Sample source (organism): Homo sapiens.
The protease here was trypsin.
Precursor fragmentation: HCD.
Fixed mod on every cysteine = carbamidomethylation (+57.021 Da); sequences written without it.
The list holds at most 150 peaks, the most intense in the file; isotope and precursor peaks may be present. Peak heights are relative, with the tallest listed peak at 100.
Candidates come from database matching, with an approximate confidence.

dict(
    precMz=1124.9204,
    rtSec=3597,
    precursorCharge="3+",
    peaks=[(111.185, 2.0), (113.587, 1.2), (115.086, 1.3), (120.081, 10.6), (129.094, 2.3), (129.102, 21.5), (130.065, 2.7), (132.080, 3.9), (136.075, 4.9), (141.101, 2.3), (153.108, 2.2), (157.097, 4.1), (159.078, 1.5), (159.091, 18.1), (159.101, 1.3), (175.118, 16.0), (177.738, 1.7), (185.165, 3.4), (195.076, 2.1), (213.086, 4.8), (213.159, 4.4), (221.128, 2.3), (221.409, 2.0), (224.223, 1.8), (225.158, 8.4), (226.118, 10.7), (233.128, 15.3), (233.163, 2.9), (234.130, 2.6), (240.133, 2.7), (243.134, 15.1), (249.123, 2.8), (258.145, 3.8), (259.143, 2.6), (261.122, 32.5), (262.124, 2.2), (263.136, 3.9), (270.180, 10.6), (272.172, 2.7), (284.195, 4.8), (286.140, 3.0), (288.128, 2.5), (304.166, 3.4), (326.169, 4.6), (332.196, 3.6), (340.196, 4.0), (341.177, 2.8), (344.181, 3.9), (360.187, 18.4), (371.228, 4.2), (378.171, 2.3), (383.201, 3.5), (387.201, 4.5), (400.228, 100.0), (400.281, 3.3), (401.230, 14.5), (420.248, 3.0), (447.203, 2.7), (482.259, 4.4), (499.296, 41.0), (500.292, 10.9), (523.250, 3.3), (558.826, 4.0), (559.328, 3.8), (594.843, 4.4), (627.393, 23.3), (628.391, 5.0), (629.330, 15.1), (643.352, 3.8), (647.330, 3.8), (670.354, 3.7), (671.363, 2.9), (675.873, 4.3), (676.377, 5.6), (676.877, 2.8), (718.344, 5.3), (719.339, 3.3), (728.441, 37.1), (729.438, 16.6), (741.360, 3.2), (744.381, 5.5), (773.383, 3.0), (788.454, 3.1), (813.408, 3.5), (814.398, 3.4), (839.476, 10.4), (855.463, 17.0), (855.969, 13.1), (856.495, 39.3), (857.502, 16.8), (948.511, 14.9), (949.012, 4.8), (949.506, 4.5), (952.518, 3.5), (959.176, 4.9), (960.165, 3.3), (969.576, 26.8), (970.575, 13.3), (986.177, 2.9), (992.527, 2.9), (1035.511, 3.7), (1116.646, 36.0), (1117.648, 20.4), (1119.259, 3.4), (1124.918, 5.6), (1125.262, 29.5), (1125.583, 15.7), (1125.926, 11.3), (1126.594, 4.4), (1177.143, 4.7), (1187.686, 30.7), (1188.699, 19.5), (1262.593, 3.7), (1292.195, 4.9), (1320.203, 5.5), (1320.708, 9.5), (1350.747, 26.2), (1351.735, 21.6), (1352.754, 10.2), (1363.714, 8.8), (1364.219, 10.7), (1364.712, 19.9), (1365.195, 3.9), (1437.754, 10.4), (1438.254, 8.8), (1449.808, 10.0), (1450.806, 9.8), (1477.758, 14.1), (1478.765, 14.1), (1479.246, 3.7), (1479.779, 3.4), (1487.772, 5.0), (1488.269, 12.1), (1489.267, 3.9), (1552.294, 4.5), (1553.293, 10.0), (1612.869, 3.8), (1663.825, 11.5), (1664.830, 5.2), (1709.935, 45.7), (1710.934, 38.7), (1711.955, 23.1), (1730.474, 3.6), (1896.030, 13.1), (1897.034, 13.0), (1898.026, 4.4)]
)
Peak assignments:
mz,ion
175.118,y1
400.228,y3
499.296,y4
627.393,y5
728.441,y6
856.495,y7
969.576,y8
1116.646,y9
558.826,y9++
1187.686,y10
1350.747,y11
675.873,y11++
1449.808,y12
1612.869,y13
1709.935,y14
855.463,y14++
1896.030,y15
948.511,y15++
1320.203,y22++
1363.714,y23++
1487.772,y25++
1552.294,y26++
157.097,b2
270.180,b3
647.330,b6
1477.758,b14
1663.825,b15
1437.754,b25++
383.201,y3-NH3
839.476,y7-NH3
1479.246,y25-NH3++
482.259,b5-H2O
629.330,b6-H2O
773.383,b8-H2O
1478.765,b26-NH3++
129.102,a2
1119.259,p-NH3+++
1124.918,p+++
185.165,int. VL-CO
213.159,int. VL
221.128,int. TF-CO
226.118,int. PQ
233.128,int. PY-CO
243.134,int. LE
249.123,int. TF
261.122,int. PY
263.136,int. YV
326.169,int. LET-H2O
332.196,int. AFL
344.181,int. LET
360.187,int. PYV
447.203,int. WPY
523.250,int. PYVY
741.360,int. PYVYAF
120.081,immonium F
136.075,immonium Y
159.091,immonium W
234.130,int. PY-CO 13C
262.124,int. PY 13C
401.230,y3 13C
559.328,y9++ 13C
628.391,y5 13C
676.377,y11++ 13C
676.877,y11++ 13C2
729.438,y6 13C
855.969,y14++ 13C
857.502,y7 13C
949.012,y15++ 13C
949.506,y15++ 13C2
970.575,y8 13C
1117.648,y9 13C
1188.699,y10 13C
1320.708,y22++ 13C
1364.219,y23++ 13C
1364.712,y23++ 13C2
1438.254,b25++ 13C
1450.806,y12 13C
1488.269,y25++ 13C
1664.830,b15 13C
1710.934,y14 13C
1897.034,y15 13C
1898.026,y15 13C2
Match: GVLETFSGTETNKIWPYVYAFLQTKVPQR
Probability: 0.99
Could also be: none close
PTMs: none; Elemental formula: C158H238N38O44; Monoisotopic mass: 3371.7554 Da; Precursor error: -4.8 ppm; Share of listed intensity explained: 77%; Bond coverage: 19 of 28; Protein match: GTP:AMP phosphotransferase AK3, mitochondrial (AK3, Q9UIJ7); Residues the ladder does not order: G1-V2, T5-F6, G8-I14, P27-Q28